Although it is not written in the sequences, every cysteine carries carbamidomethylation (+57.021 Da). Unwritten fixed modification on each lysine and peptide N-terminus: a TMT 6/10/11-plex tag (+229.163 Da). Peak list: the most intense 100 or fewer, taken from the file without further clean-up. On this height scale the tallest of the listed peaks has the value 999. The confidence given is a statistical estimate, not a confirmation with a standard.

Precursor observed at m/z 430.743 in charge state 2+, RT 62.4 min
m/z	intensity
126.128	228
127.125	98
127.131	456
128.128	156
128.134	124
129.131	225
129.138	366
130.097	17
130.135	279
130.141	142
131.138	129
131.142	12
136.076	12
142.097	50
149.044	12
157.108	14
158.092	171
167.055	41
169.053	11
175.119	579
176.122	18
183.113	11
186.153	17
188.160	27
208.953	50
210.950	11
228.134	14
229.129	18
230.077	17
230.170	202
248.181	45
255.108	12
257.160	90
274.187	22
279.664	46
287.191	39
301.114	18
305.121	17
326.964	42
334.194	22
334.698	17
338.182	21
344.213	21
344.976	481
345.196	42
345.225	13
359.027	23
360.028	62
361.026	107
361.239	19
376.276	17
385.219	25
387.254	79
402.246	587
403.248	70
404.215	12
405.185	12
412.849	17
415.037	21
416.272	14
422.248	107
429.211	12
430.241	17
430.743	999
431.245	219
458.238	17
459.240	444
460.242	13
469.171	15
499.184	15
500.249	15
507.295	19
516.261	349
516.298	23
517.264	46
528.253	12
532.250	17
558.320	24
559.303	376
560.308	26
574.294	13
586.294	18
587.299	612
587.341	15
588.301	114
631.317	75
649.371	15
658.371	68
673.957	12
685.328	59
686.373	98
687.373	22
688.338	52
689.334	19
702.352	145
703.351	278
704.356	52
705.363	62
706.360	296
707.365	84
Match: GGDGAVR (very high)
Theoretical neutral mass: 859.4715 Da
Intensity explained: 72%
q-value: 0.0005
Species: Homo sapiens
Neutral mass: 859.471 Da
Marked peaks: tag reporter 126.128; tag reporter 127.125; tag reporter 127.131; tag reporter 128.128; tag reporter 128.134; tag reporter 129.131; tag reporter 129.138; tag reporter 130.135; tag reporter 130.141; tag reporter 131.138; tag reporter 131.142; y1-H2O 157.108; y1-NH3 158.092; y1 175.119; y1 13C 176.122; int GAV 228.134; int GDG 230.077; tag ion 230.170; y2-NH3 257.160; y2 274.187; b1 287.191; int GDGA 301.114; b2 344.213; y3 345.225; y4-NH3 385.219; y4 402.246; y4 13C 403.248; p++ 430.743; p++ 13C 431.245; b3 459.240; b3 13C 460.242; y5-NH3 500.249; b4 516.261; b4 13C 517.264; a5 559.303; a5 13C 560.308; y6 574.294; b5 587.299; b5 13C 588.301; a6 658.371; b6 686.373; b6 13C 687.373

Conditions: Organism: Homo sapiens. Recorded for this sample: material: lung tissue; clinical group: never-smoker lung adenocarcinoma without EGFR or ALK alteration; extract: tryptic peptides, high-pH reversed-phase fraction, global proteome; fraction: 12. Peptides were generated by digestion with trypsin. Spectra were acquired by HCD fragmentation; the instrument was Q Exactive.